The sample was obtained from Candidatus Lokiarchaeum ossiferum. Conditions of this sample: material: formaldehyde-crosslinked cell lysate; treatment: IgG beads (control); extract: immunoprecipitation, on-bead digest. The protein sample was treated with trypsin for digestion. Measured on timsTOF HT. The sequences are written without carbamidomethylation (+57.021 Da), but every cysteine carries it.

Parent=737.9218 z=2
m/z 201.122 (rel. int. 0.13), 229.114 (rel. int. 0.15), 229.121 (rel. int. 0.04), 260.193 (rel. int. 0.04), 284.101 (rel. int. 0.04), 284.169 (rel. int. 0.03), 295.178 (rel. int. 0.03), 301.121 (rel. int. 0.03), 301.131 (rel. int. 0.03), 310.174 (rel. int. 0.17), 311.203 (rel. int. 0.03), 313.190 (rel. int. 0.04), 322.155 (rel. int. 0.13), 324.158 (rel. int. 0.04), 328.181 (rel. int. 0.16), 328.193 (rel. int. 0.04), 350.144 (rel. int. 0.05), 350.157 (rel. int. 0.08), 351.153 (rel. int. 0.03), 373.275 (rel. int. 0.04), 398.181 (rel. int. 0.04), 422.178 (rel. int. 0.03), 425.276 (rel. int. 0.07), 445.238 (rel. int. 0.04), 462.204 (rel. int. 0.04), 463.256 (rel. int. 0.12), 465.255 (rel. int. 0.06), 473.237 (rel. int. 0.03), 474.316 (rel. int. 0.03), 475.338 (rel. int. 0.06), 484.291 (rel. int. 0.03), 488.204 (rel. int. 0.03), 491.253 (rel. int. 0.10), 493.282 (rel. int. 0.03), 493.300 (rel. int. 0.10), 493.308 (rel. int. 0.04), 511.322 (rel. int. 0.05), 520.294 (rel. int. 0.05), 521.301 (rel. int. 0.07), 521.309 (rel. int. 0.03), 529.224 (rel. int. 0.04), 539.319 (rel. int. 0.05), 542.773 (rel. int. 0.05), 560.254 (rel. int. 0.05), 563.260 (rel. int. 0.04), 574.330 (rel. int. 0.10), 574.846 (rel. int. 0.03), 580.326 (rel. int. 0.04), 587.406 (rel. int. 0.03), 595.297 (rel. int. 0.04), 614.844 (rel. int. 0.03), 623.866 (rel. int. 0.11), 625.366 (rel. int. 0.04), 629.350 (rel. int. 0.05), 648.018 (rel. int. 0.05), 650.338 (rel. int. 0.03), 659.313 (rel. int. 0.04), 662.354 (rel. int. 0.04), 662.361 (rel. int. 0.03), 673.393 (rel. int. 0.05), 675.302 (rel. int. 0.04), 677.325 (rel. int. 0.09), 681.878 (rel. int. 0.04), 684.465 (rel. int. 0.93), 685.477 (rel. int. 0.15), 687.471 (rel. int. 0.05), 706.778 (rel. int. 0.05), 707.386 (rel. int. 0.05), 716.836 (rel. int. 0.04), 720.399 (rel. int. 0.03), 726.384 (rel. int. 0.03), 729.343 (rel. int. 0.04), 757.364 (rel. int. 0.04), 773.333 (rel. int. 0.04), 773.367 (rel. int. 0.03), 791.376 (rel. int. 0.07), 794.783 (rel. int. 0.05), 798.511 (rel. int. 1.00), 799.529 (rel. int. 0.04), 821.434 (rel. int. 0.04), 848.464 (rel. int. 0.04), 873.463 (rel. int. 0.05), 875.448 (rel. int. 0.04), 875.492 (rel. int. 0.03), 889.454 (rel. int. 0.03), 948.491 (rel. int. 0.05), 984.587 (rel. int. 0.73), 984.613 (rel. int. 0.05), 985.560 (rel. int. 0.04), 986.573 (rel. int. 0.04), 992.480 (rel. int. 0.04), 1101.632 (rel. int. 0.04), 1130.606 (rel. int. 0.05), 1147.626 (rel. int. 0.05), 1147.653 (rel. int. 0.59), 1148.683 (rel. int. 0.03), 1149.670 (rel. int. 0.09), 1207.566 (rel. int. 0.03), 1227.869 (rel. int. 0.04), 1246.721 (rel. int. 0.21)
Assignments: y2 +IK 260.19, y3 +I 373.28, y5 +IT 587.41, y6 +P 684.47, y7 +N 798.51, y8 +W 984.59, y9 +Y 1147.65, y9(2+) 574.33, y10 +V 1246.72, y10(2+) 623.87, y11(2+) +V 673.39, b2 +EV 229.12, b3 +V 328.18, b4 +Y 491.25, b5 +W 677.33, b6 +N 791.38, y8-17(2+) 484.29, y9-17 1130.61, b3-18 310.17, b4-18 473.24, b5-18 659.31, b6-18 773.37, a2 201.12, a4 463.26, internal WN 301.13, internal WNP 398.18, internal PITI 425.28, internal VYWN 563.26
ID: EVVYWNPITIIK 99%
Modified residues: none
Molecular formula: C72H111N15O18
Calculated mass: 1473.8232 Da
Explained intensity: 60%
Backbone bonds with an ion: 9 of 11
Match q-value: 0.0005
Protein match: VCBS repeat-containing protein (NEF87_004126, A0ABY6HWT4)
Location: 1283-1294
Organism: Candidatus Lokiarchaeum
Neutral mass: 1473.829 Da